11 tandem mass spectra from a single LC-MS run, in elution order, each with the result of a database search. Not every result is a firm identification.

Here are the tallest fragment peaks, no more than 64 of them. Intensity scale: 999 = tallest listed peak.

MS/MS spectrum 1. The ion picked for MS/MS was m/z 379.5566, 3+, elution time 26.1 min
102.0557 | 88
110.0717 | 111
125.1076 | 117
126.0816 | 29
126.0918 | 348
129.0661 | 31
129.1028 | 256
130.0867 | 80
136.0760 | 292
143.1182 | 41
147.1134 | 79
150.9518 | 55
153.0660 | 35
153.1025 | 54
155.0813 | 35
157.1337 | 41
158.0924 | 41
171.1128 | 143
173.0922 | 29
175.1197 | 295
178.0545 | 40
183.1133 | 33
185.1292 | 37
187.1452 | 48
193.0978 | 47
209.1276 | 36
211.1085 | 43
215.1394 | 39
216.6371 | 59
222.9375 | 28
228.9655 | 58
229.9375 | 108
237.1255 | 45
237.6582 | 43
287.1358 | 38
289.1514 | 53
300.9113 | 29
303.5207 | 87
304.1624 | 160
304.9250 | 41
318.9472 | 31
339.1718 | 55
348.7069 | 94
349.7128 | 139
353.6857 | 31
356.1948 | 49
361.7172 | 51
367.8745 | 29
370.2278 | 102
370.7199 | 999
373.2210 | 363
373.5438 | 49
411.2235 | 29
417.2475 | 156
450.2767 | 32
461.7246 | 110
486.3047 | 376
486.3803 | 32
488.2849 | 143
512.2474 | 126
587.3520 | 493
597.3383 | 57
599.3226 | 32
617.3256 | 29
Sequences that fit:
* KKVYEAIER isolated at M+1 [very high, 99%]
Order not shown by the fragments: V3-Y4
Peak identities:
102.0557 imm. E
129.1028 b2^2+
136.0760 imm. Y
158.0924 y1-NH3
175.1197 y1
209.1276 y3^2+
287.1358 y2-NH3
304.1624 y2
373.2210 precursor-H2O^3+
373.5438 precursor-NH3^3+
417.2475 y3
488.2849 y4
599.3226 y5-H2O
617.3256 y5

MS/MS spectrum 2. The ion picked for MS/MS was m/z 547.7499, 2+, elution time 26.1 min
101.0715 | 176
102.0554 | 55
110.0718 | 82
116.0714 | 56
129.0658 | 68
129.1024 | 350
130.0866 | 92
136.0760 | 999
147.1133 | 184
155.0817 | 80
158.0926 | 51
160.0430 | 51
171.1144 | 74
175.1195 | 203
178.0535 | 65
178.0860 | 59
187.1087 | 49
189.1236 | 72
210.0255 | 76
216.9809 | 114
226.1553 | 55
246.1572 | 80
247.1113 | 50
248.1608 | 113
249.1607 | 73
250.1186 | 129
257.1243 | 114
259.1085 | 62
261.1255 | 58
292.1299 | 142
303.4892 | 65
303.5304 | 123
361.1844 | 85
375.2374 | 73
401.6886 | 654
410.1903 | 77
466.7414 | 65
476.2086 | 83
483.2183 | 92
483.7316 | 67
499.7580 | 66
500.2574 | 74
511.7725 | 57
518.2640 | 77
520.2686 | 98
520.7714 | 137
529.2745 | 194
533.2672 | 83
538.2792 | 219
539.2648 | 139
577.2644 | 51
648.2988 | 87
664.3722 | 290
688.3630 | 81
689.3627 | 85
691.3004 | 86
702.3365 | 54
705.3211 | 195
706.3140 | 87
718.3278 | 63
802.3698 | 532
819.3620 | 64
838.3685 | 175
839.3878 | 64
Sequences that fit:
* GAYPGDSAEAR isolated at M+1 [very high, 99%]
Order not shown by the fragments: G1-A2, S7-E9
Peak identities:
101.0715 a2
102.0554 imm. E
129.0658 b2
136.0760 imm. Y
155.0817 int PG
158.0926 y1-NH3
175.1195 y1
246.1572 y2
261.1255 int YP
292.1299 b3
401.6886 y8^2+
483.2183 y9^2+
533.2672 y5
648.2988 y6
705.3211 y7
802.3698 y8

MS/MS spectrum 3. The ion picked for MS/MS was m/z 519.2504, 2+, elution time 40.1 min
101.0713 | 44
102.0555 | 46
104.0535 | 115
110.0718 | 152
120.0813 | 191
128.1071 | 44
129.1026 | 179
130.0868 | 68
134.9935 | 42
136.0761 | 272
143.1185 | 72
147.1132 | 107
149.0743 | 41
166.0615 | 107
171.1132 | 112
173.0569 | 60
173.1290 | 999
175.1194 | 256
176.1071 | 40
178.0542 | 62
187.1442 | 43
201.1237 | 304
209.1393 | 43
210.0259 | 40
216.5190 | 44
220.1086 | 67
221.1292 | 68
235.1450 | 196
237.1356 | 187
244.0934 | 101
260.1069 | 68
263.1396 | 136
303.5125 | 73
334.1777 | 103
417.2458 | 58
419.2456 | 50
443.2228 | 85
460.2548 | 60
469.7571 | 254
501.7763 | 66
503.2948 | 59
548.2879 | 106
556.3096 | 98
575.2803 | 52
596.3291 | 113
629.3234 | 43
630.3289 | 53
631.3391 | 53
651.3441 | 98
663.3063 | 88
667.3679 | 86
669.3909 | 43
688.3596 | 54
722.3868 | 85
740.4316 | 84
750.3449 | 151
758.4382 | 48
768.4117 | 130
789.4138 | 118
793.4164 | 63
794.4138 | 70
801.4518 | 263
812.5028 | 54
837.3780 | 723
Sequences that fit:
* QMSAAMIER isolated at M+1 [low, 50%]
Peak identities:
101.0713 a1
102.0555 imm. E
104.0535 imm. M
175.1194 y1
260.1069 b2
417.2458 y3
548.2879 y4

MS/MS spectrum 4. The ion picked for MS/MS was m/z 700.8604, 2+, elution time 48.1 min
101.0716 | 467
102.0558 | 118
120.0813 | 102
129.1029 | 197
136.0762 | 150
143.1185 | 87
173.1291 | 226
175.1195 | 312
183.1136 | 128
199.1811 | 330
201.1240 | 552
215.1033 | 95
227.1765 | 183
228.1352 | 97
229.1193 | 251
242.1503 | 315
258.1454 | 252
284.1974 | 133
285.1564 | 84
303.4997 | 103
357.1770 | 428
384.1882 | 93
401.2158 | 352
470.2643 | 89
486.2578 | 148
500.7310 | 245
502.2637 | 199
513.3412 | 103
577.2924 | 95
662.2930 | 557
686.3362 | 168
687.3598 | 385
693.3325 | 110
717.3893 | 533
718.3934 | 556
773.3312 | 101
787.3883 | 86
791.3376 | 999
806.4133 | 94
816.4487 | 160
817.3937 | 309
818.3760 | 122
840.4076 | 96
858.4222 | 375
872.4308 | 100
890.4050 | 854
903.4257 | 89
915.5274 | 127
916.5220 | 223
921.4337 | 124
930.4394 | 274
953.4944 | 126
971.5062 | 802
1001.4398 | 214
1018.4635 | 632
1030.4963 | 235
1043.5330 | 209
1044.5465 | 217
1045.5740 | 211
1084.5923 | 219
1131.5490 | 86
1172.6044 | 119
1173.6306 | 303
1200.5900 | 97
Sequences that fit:
* DIQLNEPQWTR isolated at M+1 [very high, 98%]
Order not shown by the fragments: D1-I2, N5-E6, P7-T10
Peak identities:
101.0716 imm. Q
102.0558 imm. E
175.1195 y1
201.1240 a2
229.1193 b2
357.1770 b3
470.2643 b4
577.2924 y9-H2O^2+
687.3598 y5
921.4337 b8-NH3
930.4394 y7
1043.5330 y8

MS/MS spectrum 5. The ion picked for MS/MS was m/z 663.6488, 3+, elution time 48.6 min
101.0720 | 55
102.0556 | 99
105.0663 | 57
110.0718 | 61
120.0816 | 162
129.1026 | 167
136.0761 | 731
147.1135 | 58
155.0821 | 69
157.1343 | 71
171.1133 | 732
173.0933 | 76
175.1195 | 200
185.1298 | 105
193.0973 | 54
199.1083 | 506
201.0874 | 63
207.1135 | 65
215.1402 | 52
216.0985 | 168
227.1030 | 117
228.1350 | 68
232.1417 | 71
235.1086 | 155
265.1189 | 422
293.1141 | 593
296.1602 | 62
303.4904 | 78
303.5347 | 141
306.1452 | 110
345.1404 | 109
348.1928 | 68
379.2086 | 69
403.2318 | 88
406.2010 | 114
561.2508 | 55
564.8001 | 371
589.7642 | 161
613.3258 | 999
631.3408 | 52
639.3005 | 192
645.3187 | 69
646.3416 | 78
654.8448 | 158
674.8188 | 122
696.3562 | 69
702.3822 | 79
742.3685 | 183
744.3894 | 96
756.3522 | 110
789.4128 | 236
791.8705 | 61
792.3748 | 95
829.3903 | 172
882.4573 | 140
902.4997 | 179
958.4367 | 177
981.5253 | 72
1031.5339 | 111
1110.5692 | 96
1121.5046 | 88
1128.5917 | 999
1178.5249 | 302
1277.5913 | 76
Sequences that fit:
* YEIAYAVGYESPEHFGR isolated at M+1 [very high, 99%]
Order not shown by the fragments: Y1-E2, E13-H14
Peak identities:
102.0556 imm. E
110.0718 imm. H
120.0816 imm. F
136.0761 imm. Y
175.1195 y1
228.1350 int AVG
232.1417 y2
265.1189 a2
293.1141 b2
306.1452 int AYA
348.1928 int IAY
379.2086 y3
406.2010 b3
561.2508 y9^2+
589.7642 y10^2+
639.3005 y11^2+
645.3187 y5
674.8188 y12^2+
742.3685 y6
756.3522 y13^2+
791.8705 y14^2+
792.3748 y14^2+ M+1
829.3903 y7
958.4367 y8
1121.5046 y9
1178.5249 y10
1277.5913 y11

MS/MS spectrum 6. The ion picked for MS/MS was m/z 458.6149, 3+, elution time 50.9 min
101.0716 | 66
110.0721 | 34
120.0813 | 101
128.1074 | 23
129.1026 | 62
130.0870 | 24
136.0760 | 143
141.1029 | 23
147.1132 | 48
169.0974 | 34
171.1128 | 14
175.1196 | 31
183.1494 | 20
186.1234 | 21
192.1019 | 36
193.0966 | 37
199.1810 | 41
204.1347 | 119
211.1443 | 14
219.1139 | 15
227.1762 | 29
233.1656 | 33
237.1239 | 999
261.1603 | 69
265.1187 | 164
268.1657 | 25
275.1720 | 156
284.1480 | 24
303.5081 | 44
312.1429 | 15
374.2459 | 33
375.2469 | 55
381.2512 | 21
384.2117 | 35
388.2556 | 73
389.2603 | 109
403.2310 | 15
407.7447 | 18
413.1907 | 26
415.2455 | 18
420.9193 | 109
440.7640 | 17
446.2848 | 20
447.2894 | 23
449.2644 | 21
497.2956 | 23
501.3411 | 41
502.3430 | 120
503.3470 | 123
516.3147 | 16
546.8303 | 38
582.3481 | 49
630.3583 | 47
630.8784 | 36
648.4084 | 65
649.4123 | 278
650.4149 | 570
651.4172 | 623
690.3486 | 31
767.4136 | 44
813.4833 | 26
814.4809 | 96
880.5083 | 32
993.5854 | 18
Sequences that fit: no reliable match

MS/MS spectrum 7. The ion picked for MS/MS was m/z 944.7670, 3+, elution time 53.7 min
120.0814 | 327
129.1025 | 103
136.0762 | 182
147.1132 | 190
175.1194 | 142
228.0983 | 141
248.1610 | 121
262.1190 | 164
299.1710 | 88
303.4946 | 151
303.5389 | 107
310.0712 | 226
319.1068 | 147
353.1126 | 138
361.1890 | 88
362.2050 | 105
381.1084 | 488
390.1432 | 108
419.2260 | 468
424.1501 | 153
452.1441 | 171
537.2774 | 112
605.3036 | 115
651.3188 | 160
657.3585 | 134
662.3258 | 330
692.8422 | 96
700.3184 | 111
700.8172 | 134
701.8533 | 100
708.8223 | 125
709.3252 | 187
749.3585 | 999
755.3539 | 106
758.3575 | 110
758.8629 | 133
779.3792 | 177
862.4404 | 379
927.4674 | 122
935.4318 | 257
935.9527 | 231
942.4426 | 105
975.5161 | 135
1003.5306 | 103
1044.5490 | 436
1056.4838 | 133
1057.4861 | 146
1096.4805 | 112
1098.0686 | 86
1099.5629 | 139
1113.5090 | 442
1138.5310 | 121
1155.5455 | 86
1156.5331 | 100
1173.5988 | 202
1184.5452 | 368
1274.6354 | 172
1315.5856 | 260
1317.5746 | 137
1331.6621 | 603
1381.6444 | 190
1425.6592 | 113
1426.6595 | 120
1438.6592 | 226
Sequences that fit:
* QFAAEKDSYVFN(+0.98)VM(+15.99)AGNYQNGSFAR isolated at M+1 [moderate, 65%]
* QFAAEKDSYVFNVM(+15.99)AGNYQNGSFAR isolated at M+2 [very low, 20%]
Deamidation and a 13C precursor both add about 1 Da.
Peak identities for the leading candidate:
120.0814 imm. F
136.0762 imm. Y
175.1194 y1
537.2774 y5
651.3188 y6
779.3792 y7
942.4426 y8
1056.4838 y9
1057.4861 y9 M+1
1096.4805 y10-NH3
1113.5090 y10
1184.5452 y11

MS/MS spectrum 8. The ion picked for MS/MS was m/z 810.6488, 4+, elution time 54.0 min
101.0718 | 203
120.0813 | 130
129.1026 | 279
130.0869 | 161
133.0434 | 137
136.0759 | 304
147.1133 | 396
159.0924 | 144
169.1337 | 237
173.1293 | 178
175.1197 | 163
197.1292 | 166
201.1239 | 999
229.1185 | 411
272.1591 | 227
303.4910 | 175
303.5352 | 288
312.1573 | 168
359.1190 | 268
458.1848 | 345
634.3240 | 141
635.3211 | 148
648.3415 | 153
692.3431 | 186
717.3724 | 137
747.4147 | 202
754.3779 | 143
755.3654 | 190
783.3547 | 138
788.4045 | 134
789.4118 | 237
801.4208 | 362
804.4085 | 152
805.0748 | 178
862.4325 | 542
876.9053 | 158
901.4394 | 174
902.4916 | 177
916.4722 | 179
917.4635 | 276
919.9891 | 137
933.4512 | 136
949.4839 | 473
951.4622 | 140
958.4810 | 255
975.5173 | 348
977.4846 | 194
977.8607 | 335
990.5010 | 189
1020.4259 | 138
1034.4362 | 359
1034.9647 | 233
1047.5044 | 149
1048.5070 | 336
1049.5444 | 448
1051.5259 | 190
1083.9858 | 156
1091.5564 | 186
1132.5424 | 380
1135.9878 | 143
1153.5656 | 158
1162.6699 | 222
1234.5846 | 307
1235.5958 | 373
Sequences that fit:
* DIVDKYQIPIDSINTM(+15.99)ADLEPW(+31.99)MEKVK [very low, 20%]
* DIVDKYQIPIDSINTM(+15.99)ADLEPWM(+31.99)EKVK [very low, 10%]
The fragments leave the site open.
Peak identities for the leading candidate:
101.0718 imm. Q
129.1026 y1-H2O
130.0869 y1-NH3
136.0759 imm. Y
147.1133 y1
159.0924 imm. W
201.1239 a2
229.1185 b2
862.4325 b7
949.4839 y7
975.5173 b8

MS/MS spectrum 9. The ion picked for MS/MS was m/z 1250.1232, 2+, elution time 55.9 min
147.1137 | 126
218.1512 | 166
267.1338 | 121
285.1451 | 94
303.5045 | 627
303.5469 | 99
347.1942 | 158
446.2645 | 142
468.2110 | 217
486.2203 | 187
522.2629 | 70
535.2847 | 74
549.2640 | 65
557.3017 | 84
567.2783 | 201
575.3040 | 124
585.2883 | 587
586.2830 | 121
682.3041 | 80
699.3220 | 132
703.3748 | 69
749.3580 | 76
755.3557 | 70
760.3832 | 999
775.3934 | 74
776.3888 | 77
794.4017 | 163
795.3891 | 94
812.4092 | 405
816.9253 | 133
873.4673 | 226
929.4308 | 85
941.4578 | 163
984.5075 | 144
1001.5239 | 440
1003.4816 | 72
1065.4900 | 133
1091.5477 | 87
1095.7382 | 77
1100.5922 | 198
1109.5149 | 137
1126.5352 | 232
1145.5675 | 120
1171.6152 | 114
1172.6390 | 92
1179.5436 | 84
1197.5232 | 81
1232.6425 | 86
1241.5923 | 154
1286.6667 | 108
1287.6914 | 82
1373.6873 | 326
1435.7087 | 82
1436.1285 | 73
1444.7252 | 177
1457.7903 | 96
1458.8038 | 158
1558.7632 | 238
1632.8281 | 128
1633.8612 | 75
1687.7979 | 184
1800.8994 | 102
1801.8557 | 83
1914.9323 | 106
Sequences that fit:
* (+42.01)-ELSNVNLENASDAVQIGQEVEAK [high, 85%]
Order not shown by the fragments: E1-L2, S3-N4, G17-Q18
Peak identities:
147.1137 y1
218.1512 y2
267.1338 b2-H2O
285.1451 b2
347.1942 y3
446.2645 y4
468.2110 b4-H2O
486.2203 b4
557.3017 y5-H2O
567.2783 b5-H2O
575.3040 y5
585.2883 b5
682.3041 b6-NH3
699.3220 b6
760.3832 y7
794.4017 b7-H2O
795.3891 b7-NH3
812.4092 b7
873.4673 y8
941.4578 b8
984.5075 y9-NH3
1001.5239 y9
1100.5922 y10
1109.5149 b10-NH3
1126.5352 b10
1171.6152 y11
1241.5923 precursor-NH3^2+
1286.6667 y12
1373.6873 y13
1444.7252 y14
1558.7632 y15
1687.7979 y16
1800.8994 y17
1914.9323 y18

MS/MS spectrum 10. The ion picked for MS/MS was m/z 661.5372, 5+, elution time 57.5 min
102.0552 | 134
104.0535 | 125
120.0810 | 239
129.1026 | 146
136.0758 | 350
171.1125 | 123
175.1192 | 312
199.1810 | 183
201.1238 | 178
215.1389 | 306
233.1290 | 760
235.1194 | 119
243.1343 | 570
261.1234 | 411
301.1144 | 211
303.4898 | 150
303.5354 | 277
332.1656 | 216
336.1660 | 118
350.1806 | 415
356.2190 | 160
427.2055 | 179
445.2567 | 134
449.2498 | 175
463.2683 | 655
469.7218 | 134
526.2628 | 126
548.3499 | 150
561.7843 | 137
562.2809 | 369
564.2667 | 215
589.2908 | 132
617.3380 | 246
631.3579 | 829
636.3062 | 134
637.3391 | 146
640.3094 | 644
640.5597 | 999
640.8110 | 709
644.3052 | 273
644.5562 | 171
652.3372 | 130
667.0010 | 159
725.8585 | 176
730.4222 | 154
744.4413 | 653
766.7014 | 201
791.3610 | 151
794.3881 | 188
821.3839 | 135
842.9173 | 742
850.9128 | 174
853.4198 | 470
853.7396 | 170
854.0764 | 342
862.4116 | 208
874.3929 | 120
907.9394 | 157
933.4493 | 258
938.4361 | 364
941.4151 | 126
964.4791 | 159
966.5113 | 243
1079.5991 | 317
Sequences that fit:
* (+27.99)-AHVLPALPYSNDALEPHIDALTMEIHHDR [very low, 35%]
Peak identities:
102.0552 imm. E
104.0535 imm. M
136.0758 imm. Y
175.1192 y1
336.1660 b3
427.2055 y3
449.2498 b4
562.2809 y14^3+
564.2667 y4
617.3380 b6
725.8585 y12^2+
730.4222 b7
794.3881 y13^2+
842.9173 y14^2+

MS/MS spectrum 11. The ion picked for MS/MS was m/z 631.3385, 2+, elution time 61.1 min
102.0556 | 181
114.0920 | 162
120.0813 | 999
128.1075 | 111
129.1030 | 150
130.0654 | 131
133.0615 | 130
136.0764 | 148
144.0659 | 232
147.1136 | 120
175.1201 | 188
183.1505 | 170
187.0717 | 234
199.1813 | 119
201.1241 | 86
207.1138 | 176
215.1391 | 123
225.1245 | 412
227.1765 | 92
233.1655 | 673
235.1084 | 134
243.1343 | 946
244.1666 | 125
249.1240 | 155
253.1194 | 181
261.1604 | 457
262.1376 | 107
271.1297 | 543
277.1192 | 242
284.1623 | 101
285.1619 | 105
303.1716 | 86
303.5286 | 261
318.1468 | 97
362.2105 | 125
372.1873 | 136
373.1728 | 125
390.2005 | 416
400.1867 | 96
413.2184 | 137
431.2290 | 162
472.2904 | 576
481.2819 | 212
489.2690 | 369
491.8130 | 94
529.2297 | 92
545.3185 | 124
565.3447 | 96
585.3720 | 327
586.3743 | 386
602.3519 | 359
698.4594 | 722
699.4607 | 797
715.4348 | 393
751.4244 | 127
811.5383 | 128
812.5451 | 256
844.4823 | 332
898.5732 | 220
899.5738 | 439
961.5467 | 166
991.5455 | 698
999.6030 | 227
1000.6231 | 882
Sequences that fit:
* (+42.01)-EVFELLVQDK [low, 40%]
Peak identities:
102.0556 imm. E
120.0813 imm. F
129.1030 y1-H2O
144.0659 a1
147.1136 y1
243.1343 a2
253.1194 b2-H2O
262.1376 y2
271.1297 b2
372.1873 y3-H2O
373.1728 y3-NH3
390.2005 y3
400.1867 b3-H2O
489.2690 y4
529.2297 b4-H2O
602.3519 y5
715.4348 y6
844.4823 y7
991.5455 y8

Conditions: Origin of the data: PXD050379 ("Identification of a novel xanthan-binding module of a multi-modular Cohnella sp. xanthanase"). The sample analysed here came from Cohnella sp. Recorded for this sample: strain: 56 VKM B-36720; genome: JAZDQE000000000; material: culture supernatant (secretome); extract: in-gel tryptic digest. Proteolysis: trypsin. Peptides were fragmented with HCD and the spectra were recorded on Q Exactive HF.